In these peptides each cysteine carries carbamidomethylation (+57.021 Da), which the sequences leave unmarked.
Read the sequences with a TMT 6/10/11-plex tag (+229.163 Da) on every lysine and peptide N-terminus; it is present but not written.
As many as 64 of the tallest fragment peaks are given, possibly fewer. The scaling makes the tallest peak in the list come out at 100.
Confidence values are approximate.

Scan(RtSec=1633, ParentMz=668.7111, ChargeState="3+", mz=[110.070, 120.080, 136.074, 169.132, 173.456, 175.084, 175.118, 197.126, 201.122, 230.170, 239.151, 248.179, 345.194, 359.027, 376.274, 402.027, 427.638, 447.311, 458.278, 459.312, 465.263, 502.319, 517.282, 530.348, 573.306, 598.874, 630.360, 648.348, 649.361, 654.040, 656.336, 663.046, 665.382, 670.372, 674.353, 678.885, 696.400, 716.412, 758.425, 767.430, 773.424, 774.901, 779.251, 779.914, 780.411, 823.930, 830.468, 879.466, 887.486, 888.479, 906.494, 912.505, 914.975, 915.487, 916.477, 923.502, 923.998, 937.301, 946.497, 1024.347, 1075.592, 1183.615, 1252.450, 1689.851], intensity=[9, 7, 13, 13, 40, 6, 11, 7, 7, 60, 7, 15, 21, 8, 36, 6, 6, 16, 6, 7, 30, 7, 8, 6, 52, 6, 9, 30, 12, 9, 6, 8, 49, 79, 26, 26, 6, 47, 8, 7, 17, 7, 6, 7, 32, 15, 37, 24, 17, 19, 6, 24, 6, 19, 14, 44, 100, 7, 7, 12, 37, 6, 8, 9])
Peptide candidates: {"DLDTVRPVVDW(diox)AK": "90%"}
Chemical formula: C84[13C]8H148N20[15N]2O27
Mass error: +1.1 ppm
Order taken from the database: P7-V8
Explained peaks:
169.132 → int PV-CO
197.126 → int PV
201.122 → int TV
230.170 → intact tag
345.194 → b1
376.274 → y1
447.311 → y2
458.278 → b2
465.263 → b6++
573.306 → b3
648.348 → y3-NH3
656.336 → b4-H2O
663.046 → precursor-NH3+++
665.382 → y3
670.372 → b10++
674.353 → b4
716.412 → y10++
773.424 → b5
780.411 → y4
830.468 → y12++
879.466 → y5
912.505 → b6-NH3
1075.592 → y7

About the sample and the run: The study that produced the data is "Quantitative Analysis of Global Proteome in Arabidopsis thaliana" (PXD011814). Source species: Arabidopsis thaliana. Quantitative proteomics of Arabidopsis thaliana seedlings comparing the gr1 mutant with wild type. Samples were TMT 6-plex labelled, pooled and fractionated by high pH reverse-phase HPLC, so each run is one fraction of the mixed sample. Recorded for this sample: material: seedling. The protease here was trypsin. The fragmentation method was HCD, and the measurements were made on Q Exactive.